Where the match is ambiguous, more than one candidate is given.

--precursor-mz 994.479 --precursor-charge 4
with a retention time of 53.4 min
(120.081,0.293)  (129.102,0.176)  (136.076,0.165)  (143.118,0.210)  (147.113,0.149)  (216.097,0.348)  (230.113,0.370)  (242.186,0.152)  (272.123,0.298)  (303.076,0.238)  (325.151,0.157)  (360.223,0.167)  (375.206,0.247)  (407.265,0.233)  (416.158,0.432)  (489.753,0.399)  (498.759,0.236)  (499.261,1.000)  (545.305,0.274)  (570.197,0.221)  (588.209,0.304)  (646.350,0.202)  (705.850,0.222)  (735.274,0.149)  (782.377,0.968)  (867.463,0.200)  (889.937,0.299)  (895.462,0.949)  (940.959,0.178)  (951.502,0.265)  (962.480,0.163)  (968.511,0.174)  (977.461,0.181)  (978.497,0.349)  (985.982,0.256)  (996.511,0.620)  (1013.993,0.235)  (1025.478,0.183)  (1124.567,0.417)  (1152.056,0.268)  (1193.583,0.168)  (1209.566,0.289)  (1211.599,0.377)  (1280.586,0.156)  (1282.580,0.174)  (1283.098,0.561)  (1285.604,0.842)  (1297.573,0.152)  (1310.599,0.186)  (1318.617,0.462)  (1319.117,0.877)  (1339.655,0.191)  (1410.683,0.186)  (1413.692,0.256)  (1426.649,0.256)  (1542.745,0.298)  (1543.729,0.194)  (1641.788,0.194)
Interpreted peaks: b4 499.261; b7 782.377; b8 895.462; y22^2 isotope 1319.117; y11 1285.604; b9 996.511; y21^2 1283.098; y22^2 1318.617; b10 1124.567; b9-H2O^2 489.753; b11 1211.599; internal-TQ 230.113; b9-H2O 978.497; internal-QS 216.097; y15^2 889.937; b2 272.123; y13 1542.745; F immonium 120.081; y20^2 1209.566; y5 545.305; y19^2 1152.056; y12 1413.692; b9^2 498.759; y17^2 1013.993; b13^2 705.850; y6 646.350; a8 867.463; b12 1339.655; b13 1410.683; y1-H2O 129.102; a9 968.511; b11-H2O 1193.583; y3 360.223; Y immonium 136.076; b3-H2O 325.151; y1 147.113
ID: [Carbamyl]-DLARPGEITQSQAFDFEFTHVEKPYESYTGQNVK
Conf.: high, 99%
Monoisotopic mass: 3973.8759 Da | Explained intensity: 74% | Species: Homo sapiens | Observed mass: 3973.887 Da | Stretches of unproven order: D1-L2, A3-R4, P5-E7, F16-E17, F18-T19, H20-V21, P24-Y28, G30-Q31, N32-V33

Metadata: Organism: Homo sapiens. Protease used: trypsin. The fragmentation method was HCD.